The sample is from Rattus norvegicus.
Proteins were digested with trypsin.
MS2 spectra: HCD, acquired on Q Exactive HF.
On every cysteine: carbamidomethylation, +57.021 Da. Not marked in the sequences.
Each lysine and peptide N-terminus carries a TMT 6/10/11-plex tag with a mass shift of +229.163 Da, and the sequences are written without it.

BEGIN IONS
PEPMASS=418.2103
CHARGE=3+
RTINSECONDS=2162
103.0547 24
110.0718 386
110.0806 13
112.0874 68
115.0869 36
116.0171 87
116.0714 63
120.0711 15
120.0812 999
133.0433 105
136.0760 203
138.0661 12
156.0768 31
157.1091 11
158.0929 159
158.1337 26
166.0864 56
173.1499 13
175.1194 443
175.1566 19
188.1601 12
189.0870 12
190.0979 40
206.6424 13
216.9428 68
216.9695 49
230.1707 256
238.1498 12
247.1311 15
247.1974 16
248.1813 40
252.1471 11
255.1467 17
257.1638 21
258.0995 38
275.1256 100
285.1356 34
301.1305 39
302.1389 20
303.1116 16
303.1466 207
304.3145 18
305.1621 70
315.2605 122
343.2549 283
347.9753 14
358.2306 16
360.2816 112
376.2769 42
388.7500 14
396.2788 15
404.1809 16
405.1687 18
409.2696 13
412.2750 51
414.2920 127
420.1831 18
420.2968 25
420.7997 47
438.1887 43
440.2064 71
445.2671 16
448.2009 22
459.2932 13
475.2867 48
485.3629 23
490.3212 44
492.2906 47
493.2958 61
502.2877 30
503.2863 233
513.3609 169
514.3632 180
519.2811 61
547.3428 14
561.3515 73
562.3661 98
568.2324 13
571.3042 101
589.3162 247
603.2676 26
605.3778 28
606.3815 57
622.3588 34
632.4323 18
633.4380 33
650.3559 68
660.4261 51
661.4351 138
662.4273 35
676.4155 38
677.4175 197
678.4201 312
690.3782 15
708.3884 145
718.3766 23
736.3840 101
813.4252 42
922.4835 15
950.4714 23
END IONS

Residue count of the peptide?
Residue count: 7.

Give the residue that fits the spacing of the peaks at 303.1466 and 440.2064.
Between the peaks lies a gap of 137.0598, matching histidine (H), for which the residue mass is 137.0589.

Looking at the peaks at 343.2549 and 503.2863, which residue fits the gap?
Observed difference: 160.0314. Matching residue: cysteine (C) with carbamidomethylation. Residue mass: 160.0306.

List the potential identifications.
1. ICFYHHF [near certain]

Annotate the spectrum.
ion	m/z
Imm-F	120.08
Imm-H	110.07
b1	343.25
intact tag	230.17
b2	503.29
y2	303.15
Imm-Y	136.08
a1	315.26
Imm-C(cam)	133.04
y3	440.21
b3	650.36
y1	166.09
a2	475.29
internal YHH	438.19
b4	813.43
y2-18	285.14
a3	622.36
y4	603.27
b5	950.47
internal FYH	448.20
y4^2	302.14
a5	922.48

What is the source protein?
AP-3 complex subunit delta-1 (Ap3d1, F7F0K5), residues 1139 to 1145.

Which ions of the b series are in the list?
b1, b2, b3, b4 and b5.

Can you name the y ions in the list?
y1, y2, y3 and y4.